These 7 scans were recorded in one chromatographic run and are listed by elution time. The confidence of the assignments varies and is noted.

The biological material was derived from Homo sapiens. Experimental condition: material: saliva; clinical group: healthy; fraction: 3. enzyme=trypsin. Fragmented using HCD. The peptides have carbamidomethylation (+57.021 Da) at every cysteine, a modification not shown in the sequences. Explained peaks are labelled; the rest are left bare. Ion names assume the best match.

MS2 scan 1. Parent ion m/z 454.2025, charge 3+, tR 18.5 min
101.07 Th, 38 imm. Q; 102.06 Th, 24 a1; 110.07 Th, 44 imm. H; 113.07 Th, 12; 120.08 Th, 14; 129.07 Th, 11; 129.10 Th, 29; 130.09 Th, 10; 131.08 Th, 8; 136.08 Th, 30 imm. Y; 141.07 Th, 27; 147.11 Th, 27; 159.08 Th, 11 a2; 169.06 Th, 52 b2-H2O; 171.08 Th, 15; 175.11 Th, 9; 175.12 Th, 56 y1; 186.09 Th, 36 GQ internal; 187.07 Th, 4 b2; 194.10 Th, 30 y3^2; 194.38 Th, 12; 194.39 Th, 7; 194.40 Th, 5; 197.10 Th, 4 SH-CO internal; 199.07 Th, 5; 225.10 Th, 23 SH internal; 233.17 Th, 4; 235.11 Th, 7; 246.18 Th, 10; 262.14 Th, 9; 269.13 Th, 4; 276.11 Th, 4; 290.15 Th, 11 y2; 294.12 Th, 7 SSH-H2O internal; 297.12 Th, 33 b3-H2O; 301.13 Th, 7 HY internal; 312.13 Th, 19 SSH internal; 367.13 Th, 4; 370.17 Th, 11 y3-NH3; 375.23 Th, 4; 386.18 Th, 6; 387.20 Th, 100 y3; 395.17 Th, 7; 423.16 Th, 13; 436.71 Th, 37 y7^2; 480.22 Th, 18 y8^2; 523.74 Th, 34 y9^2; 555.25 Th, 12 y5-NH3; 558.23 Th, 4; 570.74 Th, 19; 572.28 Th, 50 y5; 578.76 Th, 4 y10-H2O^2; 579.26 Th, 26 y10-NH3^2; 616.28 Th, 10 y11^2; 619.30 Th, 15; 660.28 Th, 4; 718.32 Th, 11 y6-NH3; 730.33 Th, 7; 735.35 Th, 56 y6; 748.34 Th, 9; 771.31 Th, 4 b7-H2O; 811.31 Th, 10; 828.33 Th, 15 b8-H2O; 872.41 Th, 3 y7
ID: Q[Deamidated]GQSSHYGQPDR
Chance of being right: 95%
Formula: C55H81N19O22; Monoisotopic mass: 1359.5804 Da; Cleavages seen: 10 of 11; Precursor neutral mass: 1359.586 Da; Residues the ladder does not order: G8-Q9

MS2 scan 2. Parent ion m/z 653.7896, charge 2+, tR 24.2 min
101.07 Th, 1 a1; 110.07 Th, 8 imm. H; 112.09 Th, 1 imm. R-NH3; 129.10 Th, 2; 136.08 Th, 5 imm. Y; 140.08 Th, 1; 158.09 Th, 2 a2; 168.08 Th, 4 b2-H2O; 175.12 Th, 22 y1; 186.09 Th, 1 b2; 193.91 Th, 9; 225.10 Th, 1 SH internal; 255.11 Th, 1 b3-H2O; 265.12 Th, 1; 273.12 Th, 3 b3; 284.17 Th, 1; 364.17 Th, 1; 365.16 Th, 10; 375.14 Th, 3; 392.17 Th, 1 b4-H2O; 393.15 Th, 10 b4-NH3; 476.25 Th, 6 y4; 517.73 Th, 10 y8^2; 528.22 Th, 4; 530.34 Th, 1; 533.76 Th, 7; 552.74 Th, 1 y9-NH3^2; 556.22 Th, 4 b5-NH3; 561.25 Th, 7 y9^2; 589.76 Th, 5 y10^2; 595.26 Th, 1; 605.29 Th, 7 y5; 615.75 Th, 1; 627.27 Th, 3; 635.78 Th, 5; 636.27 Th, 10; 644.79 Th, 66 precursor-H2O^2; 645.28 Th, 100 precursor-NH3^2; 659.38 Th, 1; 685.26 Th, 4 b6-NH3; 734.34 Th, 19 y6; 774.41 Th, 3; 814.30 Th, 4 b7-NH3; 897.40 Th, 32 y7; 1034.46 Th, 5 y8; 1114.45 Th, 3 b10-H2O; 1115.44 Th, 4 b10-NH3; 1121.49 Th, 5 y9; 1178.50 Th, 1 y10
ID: QGSHYEQ[Deamidated]SVDR
Chance of being right: 99%
Formula: C53H79N17O22; Monoisotopic mass: 1305.5586 Da; Cleavages seen: 8 of 10; Precursor neutral mass: 1305.565 Da; Residues the ladder does not order: S8-D10

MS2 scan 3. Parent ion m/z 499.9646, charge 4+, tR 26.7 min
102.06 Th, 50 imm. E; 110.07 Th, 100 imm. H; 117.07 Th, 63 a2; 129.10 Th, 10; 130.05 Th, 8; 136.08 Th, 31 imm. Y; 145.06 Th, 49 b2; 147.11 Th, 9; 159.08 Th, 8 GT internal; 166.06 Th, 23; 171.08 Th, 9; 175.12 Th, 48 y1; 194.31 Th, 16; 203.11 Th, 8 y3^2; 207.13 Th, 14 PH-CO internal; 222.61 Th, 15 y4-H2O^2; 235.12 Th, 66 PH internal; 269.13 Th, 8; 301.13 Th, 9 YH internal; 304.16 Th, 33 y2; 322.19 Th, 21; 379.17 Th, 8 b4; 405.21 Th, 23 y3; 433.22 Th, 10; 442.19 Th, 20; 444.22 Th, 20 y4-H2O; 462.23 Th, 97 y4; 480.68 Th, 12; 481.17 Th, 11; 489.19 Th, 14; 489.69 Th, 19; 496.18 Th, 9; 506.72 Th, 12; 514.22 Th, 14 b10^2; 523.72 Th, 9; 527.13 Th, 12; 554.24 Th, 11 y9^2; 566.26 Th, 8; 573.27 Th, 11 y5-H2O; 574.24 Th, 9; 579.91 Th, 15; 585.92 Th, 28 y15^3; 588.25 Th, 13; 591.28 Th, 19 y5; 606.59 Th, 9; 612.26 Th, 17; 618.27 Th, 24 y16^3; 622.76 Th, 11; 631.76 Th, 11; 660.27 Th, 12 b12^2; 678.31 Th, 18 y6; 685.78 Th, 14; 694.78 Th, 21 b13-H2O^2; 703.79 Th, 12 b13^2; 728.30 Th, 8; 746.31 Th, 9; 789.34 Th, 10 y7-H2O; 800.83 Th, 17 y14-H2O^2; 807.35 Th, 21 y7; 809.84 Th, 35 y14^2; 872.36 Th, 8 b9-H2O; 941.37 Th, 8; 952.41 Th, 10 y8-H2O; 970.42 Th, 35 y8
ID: GSPHSSSSYHYQ[Deamidated]SEGTER
Chance of being right: 99%
Formula: C82H117N25O34; Monoisotopic mass: 1995.8195 Da; Cleavages seen: 12 of 17; Precursor neutral mass: 1995.829 Da; Residues the ladder does not order: G1-S2, S5-Y9

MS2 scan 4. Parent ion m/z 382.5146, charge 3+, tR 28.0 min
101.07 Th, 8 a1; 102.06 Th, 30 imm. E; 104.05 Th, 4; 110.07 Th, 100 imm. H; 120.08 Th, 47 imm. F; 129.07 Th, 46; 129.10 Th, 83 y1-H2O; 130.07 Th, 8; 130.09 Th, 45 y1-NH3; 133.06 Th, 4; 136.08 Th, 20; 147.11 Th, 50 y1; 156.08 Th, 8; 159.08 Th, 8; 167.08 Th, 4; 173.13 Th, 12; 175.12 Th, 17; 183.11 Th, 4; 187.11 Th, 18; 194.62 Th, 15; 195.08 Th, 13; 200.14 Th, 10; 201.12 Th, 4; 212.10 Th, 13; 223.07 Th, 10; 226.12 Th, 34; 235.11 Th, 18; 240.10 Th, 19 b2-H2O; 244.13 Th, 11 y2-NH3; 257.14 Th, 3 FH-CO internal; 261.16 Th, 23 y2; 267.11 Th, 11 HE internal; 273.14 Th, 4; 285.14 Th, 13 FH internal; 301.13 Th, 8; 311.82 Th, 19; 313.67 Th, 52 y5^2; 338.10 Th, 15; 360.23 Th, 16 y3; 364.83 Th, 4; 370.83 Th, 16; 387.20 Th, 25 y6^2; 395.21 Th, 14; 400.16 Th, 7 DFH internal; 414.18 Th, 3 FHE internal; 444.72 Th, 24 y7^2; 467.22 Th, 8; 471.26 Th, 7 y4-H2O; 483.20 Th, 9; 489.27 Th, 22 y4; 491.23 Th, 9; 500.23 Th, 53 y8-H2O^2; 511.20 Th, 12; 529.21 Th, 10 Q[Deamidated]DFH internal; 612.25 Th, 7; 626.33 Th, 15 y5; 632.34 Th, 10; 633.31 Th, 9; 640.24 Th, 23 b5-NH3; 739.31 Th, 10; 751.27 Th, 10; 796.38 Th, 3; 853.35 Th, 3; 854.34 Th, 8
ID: QQ[Deamidated]DFHEVNK
Chance of being right: 65%
Alternative assignments: Q[Deamidated]QDFHEVNK, 35%
Precursor neutral mass: 1144.522 Da

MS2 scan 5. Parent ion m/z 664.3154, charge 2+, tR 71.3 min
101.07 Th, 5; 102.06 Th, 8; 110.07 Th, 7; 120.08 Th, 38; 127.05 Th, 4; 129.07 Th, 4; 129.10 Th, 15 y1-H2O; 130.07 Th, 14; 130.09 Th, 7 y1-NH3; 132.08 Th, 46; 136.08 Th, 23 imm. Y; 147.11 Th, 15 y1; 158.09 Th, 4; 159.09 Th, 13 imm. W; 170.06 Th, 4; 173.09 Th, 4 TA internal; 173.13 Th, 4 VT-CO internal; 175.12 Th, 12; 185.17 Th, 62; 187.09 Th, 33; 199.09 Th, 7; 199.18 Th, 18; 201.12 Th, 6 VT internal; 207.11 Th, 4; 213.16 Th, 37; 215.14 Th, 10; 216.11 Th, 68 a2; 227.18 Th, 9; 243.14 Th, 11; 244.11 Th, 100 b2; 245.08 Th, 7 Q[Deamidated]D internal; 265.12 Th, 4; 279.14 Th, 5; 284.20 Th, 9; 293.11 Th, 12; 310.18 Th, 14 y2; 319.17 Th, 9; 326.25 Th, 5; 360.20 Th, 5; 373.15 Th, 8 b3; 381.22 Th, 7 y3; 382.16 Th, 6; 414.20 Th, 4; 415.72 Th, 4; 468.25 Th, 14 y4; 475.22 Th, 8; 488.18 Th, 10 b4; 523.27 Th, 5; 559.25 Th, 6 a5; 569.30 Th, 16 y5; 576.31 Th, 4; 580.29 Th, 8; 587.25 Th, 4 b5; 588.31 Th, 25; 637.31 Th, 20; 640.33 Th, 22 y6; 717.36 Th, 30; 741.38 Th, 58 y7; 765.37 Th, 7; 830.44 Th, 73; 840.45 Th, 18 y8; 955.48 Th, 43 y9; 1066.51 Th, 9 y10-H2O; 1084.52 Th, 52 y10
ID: GWQ[Deamidated]DVTATSAYK
Chance of being right: 99%
Formula: C59H86N14O21; Monoisotopic mass: 1326.6092 Da; Cleavages seen: 10 of 11; Precursor neutral mass: 1326.616 Da; Residues the ladder does not order: G1-W2

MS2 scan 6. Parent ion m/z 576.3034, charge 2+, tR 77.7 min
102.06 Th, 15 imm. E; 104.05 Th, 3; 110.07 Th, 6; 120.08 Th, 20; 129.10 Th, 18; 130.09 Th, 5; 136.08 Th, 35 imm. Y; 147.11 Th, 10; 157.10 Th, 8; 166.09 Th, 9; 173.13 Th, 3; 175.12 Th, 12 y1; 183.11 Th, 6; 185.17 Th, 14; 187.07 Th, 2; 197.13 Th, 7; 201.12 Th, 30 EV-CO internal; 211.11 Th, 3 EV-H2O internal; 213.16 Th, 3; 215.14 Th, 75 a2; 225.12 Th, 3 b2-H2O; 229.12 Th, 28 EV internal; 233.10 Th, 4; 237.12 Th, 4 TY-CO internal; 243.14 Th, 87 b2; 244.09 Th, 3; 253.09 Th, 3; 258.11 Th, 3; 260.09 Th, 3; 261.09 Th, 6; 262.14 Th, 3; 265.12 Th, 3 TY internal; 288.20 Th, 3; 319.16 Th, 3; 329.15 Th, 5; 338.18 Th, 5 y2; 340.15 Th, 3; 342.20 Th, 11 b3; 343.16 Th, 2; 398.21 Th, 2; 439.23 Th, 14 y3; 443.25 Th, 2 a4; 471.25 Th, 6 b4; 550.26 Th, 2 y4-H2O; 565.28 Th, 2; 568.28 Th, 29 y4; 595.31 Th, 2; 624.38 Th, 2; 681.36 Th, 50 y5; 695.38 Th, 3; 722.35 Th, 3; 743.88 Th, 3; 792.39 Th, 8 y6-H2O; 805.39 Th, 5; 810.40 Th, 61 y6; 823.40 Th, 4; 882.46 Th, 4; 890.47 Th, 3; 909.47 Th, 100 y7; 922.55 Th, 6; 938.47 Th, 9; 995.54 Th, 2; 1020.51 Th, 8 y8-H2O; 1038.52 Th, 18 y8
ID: LEVEIETYR
Chance of being right: 99%
Formula: C51H82N12O18; Monoisotopic mass: 1150.5870 Da; Cleavages seen: 8 of 8; Precursor neutral mass: 1150.592 Da; Residues the ladder does not order: none

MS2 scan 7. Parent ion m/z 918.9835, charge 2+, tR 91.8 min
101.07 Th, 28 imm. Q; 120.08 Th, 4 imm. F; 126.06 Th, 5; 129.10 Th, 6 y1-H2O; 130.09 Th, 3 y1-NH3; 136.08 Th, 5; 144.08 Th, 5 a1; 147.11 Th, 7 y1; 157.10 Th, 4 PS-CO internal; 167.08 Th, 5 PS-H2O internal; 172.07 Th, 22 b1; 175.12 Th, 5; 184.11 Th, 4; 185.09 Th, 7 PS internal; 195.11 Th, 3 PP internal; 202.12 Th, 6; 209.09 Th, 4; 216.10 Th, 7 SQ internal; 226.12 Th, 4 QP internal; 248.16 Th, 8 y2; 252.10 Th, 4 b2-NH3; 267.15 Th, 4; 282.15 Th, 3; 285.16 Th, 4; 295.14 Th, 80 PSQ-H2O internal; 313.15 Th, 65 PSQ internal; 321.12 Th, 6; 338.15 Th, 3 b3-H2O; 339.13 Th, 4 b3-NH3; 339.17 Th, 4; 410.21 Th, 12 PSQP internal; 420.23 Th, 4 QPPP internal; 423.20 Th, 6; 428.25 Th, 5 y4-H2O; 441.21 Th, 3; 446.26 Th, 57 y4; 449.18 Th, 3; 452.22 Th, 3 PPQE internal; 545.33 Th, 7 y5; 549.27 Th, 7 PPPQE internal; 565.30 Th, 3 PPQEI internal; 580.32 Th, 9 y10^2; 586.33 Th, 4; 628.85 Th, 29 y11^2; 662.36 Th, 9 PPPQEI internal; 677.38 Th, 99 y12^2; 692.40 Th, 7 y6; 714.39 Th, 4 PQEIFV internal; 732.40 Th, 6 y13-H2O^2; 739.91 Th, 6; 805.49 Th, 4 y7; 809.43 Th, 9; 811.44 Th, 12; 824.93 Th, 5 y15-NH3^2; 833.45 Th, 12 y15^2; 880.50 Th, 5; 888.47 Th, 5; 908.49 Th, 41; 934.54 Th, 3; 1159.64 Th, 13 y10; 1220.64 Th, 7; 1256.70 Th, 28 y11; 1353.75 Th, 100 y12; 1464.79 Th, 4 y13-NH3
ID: [Carbamyl]-QPSQPPPQEIFVPTTK
Chance of being right: 99%
Formula: C83H129N21O26; Monoisotopic mass: 1835.9418 Da; Cleavages seen: 10 of 15; Precursor neutral mass: 1835.952 Da; Residues the ladder does not order: P2-Q4, P7-E9, P13-T14